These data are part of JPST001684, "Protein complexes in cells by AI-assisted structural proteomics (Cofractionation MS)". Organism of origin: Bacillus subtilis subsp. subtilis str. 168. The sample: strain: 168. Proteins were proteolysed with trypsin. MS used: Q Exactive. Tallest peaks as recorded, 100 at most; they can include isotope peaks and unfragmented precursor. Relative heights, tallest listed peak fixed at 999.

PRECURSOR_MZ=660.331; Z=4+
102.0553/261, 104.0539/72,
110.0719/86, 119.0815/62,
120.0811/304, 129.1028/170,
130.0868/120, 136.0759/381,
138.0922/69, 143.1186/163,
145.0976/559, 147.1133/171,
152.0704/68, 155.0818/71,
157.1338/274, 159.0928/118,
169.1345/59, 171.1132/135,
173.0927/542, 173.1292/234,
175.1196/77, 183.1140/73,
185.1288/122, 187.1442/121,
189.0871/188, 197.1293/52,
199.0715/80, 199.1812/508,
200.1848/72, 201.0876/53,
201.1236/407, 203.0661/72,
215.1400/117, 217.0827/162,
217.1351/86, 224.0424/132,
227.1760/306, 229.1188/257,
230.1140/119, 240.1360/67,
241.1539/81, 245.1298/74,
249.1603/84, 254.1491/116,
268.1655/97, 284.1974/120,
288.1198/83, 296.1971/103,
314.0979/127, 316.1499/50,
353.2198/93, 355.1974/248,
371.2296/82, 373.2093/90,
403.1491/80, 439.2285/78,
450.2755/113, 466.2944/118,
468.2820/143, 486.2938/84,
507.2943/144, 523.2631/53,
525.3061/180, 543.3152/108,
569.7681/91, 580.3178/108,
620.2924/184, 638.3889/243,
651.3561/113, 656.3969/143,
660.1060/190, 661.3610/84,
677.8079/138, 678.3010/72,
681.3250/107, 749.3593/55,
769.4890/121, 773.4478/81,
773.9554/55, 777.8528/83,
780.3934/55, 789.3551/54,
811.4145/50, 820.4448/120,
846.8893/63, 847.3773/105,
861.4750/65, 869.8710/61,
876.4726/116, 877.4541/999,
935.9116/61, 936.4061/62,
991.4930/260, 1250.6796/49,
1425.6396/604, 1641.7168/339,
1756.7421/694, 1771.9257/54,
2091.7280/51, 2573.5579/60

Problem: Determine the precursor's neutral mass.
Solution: That works out to 2637.295 Da: (m/z − 1.00728) × 4.

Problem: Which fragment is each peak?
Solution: 102.0553 -> imm(E) | 104.0539 -> imm(M) | 129.1028 -> y(1)-H2O | 130.0868 -> y(1)-NH3 | 136.0759 -> imm(Y) | 143.1186 -> int. LG-CO | 145.0976 -> a(2) | 147.1133 -> y(1) | 155.0818 -> b(2)-H2O | 157.1338 -> int. AI-CO | 171.1132 -> int. LG | 173.0927 -> b(2) | 173.1292 -> int. IS-CO | 183.1140 -> int. IS-H2O | 185.1288 -> int. AI | 189.0871 -> int. SE-CO | 199.0715 -> int. SE-H2O | 199.1812 -> int. LL-CO | 200.1848 -> int. LL-CO isotope | 201.0876 -> int. EA | 201.1236 -> int. IS | 203.0661 -> int. DS | 217.0827 -> int. SE | 227.1760 -> int. LL | 229.1188 -> int. LD | 268.1655 -> b(3)-H2O | 284.1974 -> int. LLG | 288.1198 -> int. SEA | 316.1499 -> int. LDS | 355.1974 -> b(4)-H2O | 371.2296 -> int. SLLG | 373.2093 -> b(4) | 403.1491 -> int. DSEA | 439.2285 -> y(7) 2+ | 468.2820 -> b(5)-H2O | 486.2938 -> b(5) | 569.7681 -> y(9) 2+ | 580.3178 -> y(4) | 620.2924 -> y(10) 2+ | 638.3889 -> b(7)-H2O | 651.3561 -> y(5) | 656.3969 -> b(7) | 677.8079 -> y(11) 2+ | 769.4890 -> b(8) | 777.8528 -> y(13) 2+ | 780.3934 -> y(6) | 869.8710 -> y(15)-H2O 2+ | 877.4541 -> y(7) | 991.4930 -> y(8) | 1425.6396 -> y(12) | 1641.7168 -> y(14) | 1756.7421 -> y(15)

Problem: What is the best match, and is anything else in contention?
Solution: TAISLLGLLDSEADTM[+15.9949]NPEANYRK - firm, 98%

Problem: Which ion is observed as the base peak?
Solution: m/z 877.4541 is labelled y(7), which refers to the last 7 residues (PEANYRK), charge 1+.